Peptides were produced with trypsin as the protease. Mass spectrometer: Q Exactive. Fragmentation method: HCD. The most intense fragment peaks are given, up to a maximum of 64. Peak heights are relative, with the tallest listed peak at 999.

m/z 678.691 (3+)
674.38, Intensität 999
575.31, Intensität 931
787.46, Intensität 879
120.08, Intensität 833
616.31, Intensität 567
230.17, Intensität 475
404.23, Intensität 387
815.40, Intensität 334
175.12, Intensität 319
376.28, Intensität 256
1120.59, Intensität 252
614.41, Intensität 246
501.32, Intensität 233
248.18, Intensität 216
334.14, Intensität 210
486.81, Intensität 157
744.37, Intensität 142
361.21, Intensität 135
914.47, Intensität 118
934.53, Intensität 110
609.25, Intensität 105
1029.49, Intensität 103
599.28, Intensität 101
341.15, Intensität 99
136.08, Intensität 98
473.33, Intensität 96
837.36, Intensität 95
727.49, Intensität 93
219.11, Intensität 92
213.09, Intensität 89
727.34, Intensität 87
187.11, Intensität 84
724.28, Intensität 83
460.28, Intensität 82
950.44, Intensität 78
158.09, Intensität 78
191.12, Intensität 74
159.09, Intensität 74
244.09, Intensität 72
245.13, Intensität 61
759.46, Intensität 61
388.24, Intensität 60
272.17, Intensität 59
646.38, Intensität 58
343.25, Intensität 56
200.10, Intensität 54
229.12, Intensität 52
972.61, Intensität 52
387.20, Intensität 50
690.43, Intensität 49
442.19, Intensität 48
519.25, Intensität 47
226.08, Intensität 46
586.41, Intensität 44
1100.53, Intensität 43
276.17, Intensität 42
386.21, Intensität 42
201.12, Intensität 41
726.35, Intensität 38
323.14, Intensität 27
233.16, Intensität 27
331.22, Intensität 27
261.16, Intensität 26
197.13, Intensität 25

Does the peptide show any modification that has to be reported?
Yes, the peptide has a TMT 6/10/11-plex tag on the N-terminus.

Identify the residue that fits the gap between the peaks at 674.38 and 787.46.
The match is leucine or isoleucine (L/I): gap 113.08, residue mass 113.08.

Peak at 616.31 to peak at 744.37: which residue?
gap=128.06; residue=glutamine (Q); residue mass=128.06

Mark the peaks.
  120.08 imm F
  158.09 y1-NH3
  175.12 y1
  191.12 internal FA-CO
  200.10 internal AQ
  213.09 internal PD
  219.11 internal FA
  230.17 tag ion
  233.16 internal IF-CO
  244.09 internal DQ
  261.16 internal IF
  276.17 y2
  334.14 internal FAD
  341.15 internal QPD
  361.21 b1
  386.21 y3-H2O
  387.20 y3-NH3
  404.23 y3
  442.19 internal PDQT
  460.28 b2
  519.25 y4
  575.31 b3
  599.28 y5-NH3
  616.31 y5
  646.38 a4
  674.38 b4
  726.35 y6-H2O
  727.34 y6-NH3
  744.37 y6
  759.46 a5
  787.46 b5
  815.40 y7
  914.47 y8
  934.53 b6
  1029.49 y9
  1100.53 y10
  1120.59 b8

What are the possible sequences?
(tmt)-MVDVIFADVAQPDQTR
Est. probability: 0.99
Other possibilities: -

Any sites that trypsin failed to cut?
Missed sites: 0.

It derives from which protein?
rRNA 2'-O-methyltransferase fibrillarin (FBL, P22087), residues 229 to 244.